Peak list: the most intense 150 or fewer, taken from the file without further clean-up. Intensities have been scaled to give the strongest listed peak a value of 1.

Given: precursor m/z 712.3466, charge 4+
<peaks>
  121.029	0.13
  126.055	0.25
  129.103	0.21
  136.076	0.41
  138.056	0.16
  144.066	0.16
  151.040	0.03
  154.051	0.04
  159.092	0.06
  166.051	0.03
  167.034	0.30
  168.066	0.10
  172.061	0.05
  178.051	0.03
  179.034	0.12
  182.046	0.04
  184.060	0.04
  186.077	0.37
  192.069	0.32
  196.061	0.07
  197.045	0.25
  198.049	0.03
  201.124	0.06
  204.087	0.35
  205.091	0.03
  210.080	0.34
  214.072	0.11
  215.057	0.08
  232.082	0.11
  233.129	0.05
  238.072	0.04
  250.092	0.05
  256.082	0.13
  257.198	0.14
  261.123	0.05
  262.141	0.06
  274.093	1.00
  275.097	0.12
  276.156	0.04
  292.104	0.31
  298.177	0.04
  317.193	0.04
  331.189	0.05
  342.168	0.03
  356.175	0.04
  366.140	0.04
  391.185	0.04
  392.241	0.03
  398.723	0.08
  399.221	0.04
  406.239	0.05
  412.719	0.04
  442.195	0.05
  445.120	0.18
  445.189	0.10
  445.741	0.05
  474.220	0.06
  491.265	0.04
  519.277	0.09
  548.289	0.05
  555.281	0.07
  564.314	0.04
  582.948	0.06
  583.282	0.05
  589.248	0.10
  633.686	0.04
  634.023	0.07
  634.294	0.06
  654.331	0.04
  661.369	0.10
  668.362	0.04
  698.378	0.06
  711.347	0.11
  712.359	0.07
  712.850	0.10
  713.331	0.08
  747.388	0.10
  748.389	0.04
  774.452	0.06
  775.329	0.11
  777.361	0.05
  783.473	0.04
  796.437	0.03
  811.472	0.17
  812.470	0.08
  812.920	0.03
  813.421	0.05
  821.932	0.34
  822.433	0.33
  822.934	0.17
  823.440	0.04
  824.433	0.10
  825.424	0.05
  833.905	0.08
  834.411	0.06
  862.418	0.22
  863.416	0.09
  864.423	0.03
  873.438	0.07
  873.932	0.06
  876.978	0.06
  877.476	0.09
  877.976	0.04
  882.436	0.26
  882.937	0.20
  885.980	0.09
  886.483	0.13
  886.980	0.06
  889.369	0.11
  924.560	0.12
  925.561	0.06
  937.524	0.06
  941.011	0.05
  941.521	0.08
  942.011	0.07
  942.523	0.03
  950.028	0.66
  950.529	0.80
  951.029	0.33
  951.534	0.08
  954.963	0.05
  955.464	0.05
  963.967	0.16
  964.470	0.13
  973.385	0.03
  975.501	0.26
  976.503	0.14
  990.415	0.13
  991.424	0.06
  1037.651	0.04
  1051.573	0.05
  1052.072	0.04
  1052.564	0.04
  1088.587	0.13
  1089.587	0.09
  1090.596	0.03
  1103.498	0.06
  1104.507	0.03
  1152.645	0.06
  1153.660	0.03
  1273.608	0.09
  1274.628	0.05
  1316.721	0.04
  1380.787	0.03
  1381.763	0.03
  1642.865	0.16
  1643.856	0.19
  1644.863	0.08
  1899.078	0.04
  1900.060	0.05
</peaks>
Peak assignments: y2 (262.141), y3 (391.185), y4 (519.277), y5 (634.294), y6 (747.388), y7 (862.418), y8 (975.501), y9 (1088.587), y14 (1642.865), y14^2+ (821.932), y14^3+ (548.289), y15^2+ (885.980), b2 (257.198), b2^2+ (129.103), b6 (698.378), b7 (811.472), b7^2+ (406.239), b8 (924.560), b9 (1037.651), b10 (1152.645), b15^2+ (876.978), y14-17^2+ (813.421), y15-17^2+ (877.476), a7 (783.473), ox HexNAc fragment (138.056), ox HexNAc fragment (144.066), ox HexNAc-2H2O (168.066), ox HexNAc-H2O (186.077), ox HexNAc (204.087), ox NeuAc-H2O (274.093), ox NeuAc (292.104), ox HexHexNAc (366.140), Y0^3+ (633.686), Y0^2+ (950.028), Y1^2+ (1051.573), Y0 (1899.078), int PTEN (442.195), int PTENI (555.281), int PTENII (668.362), ox HexNAc isotope (205.091), ox NeuAc-H2O isotope (275.097), Y0^3+ isotope (634.023), y6 isotope (748.389), b7 isotope (812.470), y14^2+ isotope (822.433), y14^2+ 2nd isotope (822.934), y14^2+ 3rd isotope (823.440), y7 isotope (863.416), y7 2nd isotope (864.423), y15-17^2+ isotope (877.976), y15^2+ isotope (886.483), y15^2+ 2nd isotope (886.980), b8 isotope (925.561), Y0^2+ isotope (950.529), Y0^2+ 2nd isotope (951.029), Y0^2+ 3rd isotope (951.534), y8 isotope (976.503), Y1^2+ isotope (1052.072), y9 isotope (1089.587), y9 2nd isotope (1090.596), y14 isotope (1643.856), y14 2nd isotope (1644.863)
Peptide call: KKPT[Glycan:O-HexNAc1Hex1NeuAc2]ENIIIDLDKEDK
Probability: 90%
Molecular formula: C119H200N24O55; Bonds covered: 12 of 15; Source protein: Versican core protein (VCAN, P13611); Organism: Homo sapiens; Neutral mass: 2845.357 Da

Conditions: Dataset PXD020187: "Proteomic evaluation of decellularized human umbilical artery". Organism: Homo sapiens. Conditions of this sample: material: umbilical artery; treatment: native (not decellularized). Peptides were generated by digestion with trypsin. Note that the data were acquired on LTQ with HCD fragmentation.